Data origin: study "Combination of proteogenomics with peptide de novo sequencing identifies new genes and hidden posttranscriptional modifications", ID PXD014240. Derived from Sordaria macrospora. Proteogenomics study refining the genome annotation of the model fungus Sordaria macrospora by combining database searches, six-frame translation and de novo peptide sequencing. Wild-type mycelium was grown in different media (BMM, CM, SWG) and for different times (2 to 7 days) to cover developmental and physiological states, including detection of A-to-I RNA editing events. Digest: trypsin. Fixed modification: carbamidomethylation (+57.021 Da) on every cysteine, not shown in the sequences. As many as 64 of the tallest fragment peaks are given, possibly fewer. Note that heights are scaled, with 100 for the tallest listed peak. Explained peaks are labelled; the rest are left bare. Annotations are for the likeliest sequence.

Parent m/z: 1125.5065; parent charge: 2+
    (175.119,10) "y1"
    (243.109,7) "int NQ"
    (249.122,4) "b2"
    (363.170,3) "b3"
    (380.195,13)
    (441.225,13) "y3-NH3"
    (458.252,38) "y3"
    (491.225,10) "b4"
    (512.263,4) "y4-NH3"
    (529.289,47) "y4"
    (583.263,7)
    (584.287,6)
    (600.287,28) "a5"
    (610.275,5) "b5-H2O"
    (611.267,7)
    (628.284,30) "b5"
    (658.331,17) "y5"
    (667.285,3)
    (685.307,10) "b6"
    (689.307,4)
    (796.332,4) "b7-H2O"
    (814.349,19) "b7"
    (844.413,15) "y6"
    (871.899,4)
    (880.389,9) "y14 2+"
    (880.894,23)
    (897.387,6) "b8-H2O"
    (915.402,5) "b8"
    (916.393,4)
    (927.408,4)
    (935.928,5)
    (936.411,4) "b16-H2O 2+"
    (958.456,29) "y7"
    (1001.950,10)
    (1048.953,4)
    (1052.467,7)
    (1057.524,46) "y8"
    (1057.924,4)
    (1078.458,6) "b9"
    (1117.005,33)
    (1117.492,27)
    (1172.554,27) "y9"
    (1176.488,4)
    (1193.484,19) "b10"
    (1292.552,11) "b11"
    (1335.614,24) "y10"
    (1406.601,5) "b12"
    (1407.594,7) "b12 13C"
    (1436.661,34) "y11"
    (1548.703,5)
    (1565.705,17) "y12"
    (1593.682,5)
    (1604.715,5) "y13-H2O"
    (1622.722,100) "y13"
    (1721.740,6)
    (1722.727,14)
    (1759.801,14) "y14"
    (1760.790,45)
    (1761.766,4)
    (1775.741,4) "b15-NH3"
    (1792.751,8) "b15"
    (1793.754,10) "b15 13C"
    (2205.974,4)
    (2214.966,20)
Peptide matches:
#1 FTNQHGETYDVNWEAPWR (prob. 99%)
Modifications: none
Formula: C102H136N28O31
Intensity explained: 71%
Protein match: lysine--tRNA ligase (SMACR_01083, A0A8S8ZWU0)
Protein positions: 391-408
Protein's organism: Sordaria macrospora
Neutral mass: 2248.998 Da
Order not shown by the fragments: F1-T2, P16-W17